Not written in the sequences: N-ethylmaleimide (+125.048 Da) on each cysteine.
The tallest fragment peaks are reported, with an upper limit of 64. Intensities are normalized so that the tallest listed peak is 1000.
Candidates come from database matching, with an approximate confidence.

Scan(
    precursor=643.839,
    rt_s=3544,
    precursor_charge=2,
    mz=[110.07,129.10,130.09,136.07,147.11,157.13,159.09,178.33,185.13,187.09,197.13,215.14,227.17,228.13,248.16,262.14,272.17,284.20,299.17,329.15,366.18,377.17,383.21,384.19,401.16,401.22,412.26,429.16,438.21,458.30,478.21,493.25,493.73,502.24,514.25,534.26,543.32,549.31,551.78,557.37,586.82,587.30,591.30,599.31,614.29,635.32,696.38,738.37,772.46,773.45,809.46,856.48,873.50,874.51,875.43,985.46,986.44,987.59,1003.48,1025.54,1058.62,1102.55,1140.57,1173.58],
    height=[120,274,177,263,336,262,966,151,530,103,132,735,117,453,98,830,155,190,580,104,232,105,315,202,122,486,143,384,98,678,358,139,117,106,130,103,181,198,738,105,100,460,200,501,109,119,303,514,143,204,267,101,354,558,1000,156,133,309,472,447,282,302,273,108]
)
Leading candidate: LAVQHFITDDK - 99%
Modified residues: none | Chemical formula: C58H91N15O18 | Backbone bonds with an ion: 10 of 10 | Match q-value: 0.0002
Assignments: 147.11 -> y1, 262.14 -> y2, 377.17 -> y3, 478.21 -> y4, 591.30 -> y5, 738.37 -> y6, 875.43 -> y7, 438.21 -> y7(2+), 1003.48 -> y8, 502.24 -> y8(2+), 1102.55 -> y9, 551.78 -> y9(2+), 1173.58 -> y10, 587.30 -> y10(2+), 185.13 -> b2, 284.20 -> b3, 412.26 -> b4, 549.31 -> b5, 696.38 -> b6, 809.46 -> b7, 1025.54 -> b9, 1140.57 -> b10, 129.10 -> y1-H2O, 130.09 -> y1-NH3, 985.46 -> y8-H2O, 986.44 -> y8-NH3, 493.25 -> y8-H2O(2+), 493.73 -> y8-NH3(2+), 157.13 -> a2, 635.32 -> p-NH3(2+), 197.13 -> internal-IT-H2O, 215.14 -> internal-IT, 228.13 -> internal-VQ, 299.17 -> internal-AVQ, 110.07 -> immonium H

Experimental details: Organisms in this study: Yarrowia lipolytica and Rhodotorula toruloides. Cleavage enzyme: trypsin. Method used for fragmentation: HCD.